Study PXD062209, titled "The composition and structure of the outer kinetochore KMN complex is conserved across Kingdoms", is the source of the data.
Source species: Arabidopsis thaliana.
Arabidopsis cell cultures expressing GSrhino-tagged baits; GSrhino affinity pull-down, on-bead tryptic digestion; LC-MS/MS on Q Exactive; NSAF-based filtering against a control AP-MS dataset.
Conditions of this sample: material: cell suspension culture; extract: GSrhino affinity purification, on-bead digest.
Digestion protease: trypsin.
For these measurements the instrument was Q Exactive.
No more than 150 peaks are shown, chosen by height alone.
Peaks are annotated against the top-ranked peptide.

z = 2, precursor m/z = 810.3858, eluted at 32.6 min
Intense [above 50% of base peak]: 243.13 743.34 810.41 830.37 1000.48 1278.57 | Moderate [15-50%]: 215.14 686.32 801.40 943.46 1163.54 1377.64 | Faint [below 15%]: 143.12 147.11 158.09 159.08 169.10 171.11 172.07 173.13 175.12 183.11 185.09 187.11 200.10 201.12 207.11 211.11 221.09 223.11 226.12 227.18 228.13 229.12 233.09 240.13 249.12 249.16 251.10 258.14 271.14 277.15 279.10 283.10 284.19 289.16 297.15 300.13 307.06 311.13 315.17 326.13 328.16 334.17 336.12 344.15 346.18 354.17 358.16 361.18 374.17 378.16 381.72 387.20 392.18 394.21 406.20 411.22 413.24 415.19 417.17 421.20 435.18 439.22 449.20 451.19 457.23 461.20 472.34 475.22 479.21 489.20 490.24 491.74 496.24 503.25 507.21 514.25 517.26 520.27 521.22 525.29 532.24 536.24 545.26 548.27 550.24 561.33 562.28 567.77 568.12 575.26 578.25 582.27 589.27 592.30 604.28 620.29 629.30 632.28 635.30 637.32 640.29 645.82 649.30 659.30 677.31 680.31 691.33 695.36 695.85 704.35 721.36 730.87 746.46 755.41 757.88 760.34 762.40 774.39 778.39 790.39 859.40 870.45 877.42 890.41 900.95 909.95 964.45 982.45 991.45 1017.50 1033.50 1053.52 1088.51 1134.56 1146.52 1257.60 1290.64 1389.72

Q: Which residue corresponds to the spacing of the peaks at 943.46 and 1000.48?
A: Delta = 57.02; match: glycine (G) (residue mass 57.02).

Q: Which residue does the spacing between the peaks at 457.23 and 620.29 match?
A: With a residue mass of 163.06, tyrosine (Y) matches the gap of 163.06.

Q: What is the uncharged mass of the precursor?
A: 1618.757 Da, found by subtracting 1.00728 from the m/z and multiplying the difference by 2.

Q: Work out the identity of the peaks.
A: 143.12 (int. GL-CO), 158.09 (y1-NH3), 171.11 (int. GL), 172.07 (int. GN), 173.13 (int. LS-CO), 175.12 (y1), 183.11 (int. LS-H2O), 201.12 (int. LS), 211.11 (int. EV-H2O), 215.14 (a2), 221.09 (int. YG), 229.12 (int. EV), 240.13 (int. GLS-H2O), 243.13 (b2), 251.10 (int. DY-CO), 258.14 (int. GLS), 279.10 (int. DY), 289.16 (y2), 315.17 (int. GLSG), 326.13 (int. EVD-H2O), 334.17 (int. YGL), 336.12 (int. DYG), 344.15 (int. EVD), 346.18 (y3), 378.16 (int. VDY), 421.20 (int. YGLS), 435.18 (int. VDYG), 439.22 (b4-H2O), 449.20 (int. DYGL), 457.23 (b4), 475.22 (y4), 491.74 (y10-H2O++), 507.21 (int. EVDY), 582.27 (y11++), 589.27 (y5), 592.30 (a5), 620.29 (b5), 659.30 (b6-H2O), 677.31 (b6), 686.32 (y6), 743.34 (y7), 830.37 (y8), 943.46 (y9), 1000.48 (y10), 1146.52 (y11-NH3), 1163.54 (y11), 1278.57 (y12), 1377.64 (y13)

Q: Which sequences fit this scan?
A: LEVDYGLSGPNEGNR
Probability: 99%